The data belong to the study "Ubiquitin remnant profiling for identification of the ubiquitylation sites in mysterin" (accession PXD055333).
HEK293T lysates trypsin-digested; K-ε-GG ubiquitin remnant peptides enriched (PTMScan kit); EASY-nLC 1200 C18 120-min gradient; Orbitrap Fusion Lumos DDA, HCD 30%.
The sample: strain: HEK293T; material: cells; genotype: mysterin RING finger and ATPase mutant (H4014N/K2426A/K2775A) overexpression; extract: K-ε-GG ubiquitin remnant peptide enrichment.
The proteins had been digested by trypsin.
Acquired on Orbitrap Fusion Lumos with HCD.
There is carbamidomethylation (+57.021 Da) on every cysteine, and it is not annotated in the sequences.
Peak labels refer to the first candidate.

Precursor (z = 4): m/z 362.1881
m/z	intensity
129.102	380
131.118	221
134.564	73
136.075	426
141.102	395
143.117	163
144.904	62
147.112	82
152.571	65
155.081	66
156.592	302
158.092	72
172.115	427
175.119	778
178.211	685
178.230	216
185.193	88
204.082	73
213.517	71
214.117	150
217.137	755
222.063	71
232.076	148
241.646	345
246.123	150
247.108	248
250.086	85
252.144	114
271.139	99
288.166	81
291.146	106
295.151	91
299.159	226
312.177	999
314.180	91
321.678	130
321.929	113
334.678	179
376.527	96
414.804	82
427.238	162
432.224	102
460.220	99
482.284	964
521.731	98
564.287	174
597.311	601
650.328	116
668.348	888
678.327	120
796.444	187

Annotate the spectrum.
ion	m/z
y1 +R	175.119
y2 +H	312.177
y2++	156.592
y4 +GI	482.284
y4++	241.646
y5 +D	597.311
y5++	299.159
y6 +A	668.348
y6++	334.678
y1-NH3	158.092
y2-NH3	295.151
a2	217.137
int. K(gg)A	314.180
Imm-Y	136.075

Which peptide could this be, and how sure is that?
1. MLQYK(gg)ADGIHR (0.99)

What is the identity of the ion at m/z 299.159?
m/z 299.159 is due to y5++, that is, the last 5 residues (DGIHR), charge 2+.